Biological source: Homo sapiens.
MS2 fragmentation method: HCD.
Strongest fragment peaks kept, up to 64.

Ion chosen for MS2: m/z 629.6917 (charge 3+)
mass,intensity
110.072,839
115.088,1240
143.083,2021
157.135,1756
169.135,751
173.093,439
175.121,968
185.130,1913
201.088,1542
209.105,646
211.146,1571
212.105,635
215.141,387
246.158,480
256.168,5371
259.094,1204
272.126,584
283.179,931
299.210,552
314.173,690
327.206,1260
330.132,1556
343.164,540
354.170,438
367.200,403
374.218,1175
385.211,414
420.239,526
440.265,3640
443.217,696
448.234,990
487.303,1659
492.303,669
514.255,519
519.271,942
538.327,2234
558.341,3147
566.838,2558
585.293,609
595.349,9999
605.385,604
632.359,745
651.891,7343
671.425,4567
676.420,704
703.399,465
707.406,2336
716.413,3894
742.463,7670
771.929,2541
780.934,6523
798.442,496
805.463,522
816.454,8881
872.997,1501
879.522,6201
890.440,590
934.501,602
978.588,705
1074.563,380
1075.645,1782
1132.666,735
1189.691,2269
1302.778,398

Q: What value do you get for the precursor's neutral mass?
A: Neutral mass = 3 × (m/z − 1.00728) = 1886.053 Da.

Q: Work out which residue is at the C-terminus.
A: R = arginine.

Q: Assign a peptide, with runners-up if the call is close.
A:
#1 AALAEELGGPVHALAIQAR (99%)

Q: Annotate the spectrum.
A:
175.12 y1
246.16 y2
374.22 y3
487.30 y4
558.34 y5
671.43 y6
742.46 y7
879.52 y8
440.27 y8^2
978.59 y9
1075.65 y10
538.33 y10^2
1132.67 y11
566.84 y11^2
1189.69 y12
595.35 y12^2
1302.78 y13
651.89 y13^2
716.41 y14^2
780.93 y15^2
816.45 y16^2
873.00 y17^2
143.08 b2
256.17 b3
327.21 b4
585.29 b6
707.41 y14-18^2
771.93 y15-18^2
115.09 a2
299.21 a4
157.14 AL-28 internal
173.09 AE-28 internal
185.13 AL internal
201.09 AE internal
209.11 HA internal
212.11 GGP internal
259.09 EE internal
314.17 LAE internal
330.13 AEE internal
385.21 ALAE internal
443.22 LAEE internal
110.07 imm(H)

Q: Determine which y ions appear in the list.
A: y1, y2, y3, y4, y5, y6, y7, y8, y9, y10, y11, y12, y13, y14, y15, y16 and y17.

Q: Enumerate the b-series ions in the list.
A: b2, b3, b4 and b6.